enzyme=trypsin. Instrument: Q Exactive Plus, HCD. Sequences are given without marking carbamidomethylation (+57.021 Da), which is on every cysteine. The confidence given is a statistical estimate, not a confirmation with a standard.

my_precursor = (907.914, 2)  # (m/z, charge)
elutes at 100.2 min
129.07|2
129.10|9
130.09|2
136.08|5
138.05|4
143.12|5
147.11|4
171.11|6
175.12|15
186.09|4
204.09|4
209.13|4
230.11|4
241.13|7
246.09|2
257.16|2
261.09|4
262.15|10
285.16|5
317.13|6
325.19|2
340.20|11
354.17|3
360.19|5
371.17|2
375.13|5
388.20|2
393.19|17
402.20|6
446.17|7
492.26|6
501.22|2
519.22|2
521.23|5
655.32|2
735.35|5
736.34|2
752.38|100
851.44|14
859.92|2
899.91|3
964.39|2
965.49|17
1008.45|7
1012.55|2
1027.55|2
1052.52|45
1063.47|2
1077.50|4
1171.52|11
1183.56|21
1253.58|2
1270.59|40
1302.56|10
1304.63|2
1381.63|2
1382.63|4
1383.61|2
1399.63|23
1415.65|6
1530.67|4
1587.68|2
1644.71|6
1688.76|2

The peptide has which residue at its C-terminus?
R, that is, arginine.

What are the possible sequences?
VAGGMESMSNVPYVMSR [very strong, 99%]

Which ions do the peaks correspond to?
129.07 [internal AG], 136.08 [Imm-Y], 143.12 [a_2], 171.11 [b_2], 175.12 [y_1], 186.09 [internal AGG], 246.09 [internal GGM], 257.16 [a_4], 261.09 [internal ME], 262.15 [y_2], 285.16 [b_4], 317.13 [internal AGGM], 360.19 [internal VPY], 375.13 [internal GGME], 393.19 [y_3], 492.26 [y_4], 655.32 [y_5], 735.35 [y_6-NH3], 752.38 [y_6], 851.44 [y_7], 964.39 [b_10], 965.49 [y_8], 1052.52 [y_9], 1183.56 [y_10], 1270.59 [y_11], 1381.63 [y_12-H2O], 1399.63 [y_12], 1530.67 [y_13], 1587.68 [y_14], 1644.71 [y_15]

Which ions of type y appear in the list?
y1, y2, y3, y4, y5, y6, y7, y8, y9, y10, y11, y12, y13, y14 and y15.

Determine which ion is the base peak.
Ion y_6 is the peak at m/z 752.38: the last 6 residues (PYVMSR), charge 1+.

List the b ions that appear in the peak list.
b2, b4 and b10.